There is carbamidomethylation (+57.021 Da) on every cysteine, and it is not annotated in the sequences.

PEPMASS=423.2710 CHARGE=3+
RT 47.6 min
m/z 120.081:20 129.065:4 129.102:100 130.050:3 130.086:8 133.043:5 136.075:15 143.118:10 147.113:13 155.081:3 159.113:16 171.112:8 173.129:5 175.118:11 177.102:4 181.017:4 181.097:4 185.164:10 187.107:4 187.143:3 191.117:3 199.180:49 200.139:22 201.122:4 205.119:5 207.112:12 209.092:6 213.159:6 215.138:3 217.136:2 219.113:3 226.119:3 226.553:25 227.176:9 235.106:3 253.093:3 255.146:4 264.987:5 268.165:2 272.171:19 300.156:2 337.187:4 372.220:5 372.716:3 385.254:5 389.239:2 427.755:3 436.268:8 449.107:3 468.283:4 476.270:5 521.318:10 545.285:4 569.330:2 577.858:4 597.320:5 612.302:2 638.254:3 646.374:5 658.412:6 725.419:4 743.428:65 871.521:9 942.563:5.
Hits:
- LIVAKPGISLEK, very strong
Mods: none
Elemental formula: C59H106N14O16
Mass error: +0.0 ppm
Bonds covered: 9 of 11
Protein: Inosine-5'-monophosphate dehydrogenase (guaB, A0ABX5QQ73)
Position in protein: 177-188
Observed mass: 1266.791 Da
Peak assignments:
129.10 y1-18
130.09 y1-17
147.11 y1
199.18 a2
227.18 b2
268.17 internal-PGI
372.22 y7^2
389.24 y3
427.76 y8-17^2
436.27 y8^2
468.28 internal-PGISL
476.27 y4
521.32 y10^2
577.86 y11^2
597.32 internal-PGISLE
646.37 y6
725.42 y7-18
743.43 y7
871.52 y8
942.56 y9

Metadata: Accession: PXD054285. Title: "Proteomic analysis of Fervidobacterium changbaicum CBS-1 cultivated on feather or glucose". The sample was sourced from Fervidobacterium changbaicum. Sample details: strain: CBS-1; genome: CP026721. The proteins had been digested by trypsin. Acquisition was done on Orbitrap Exploris 480.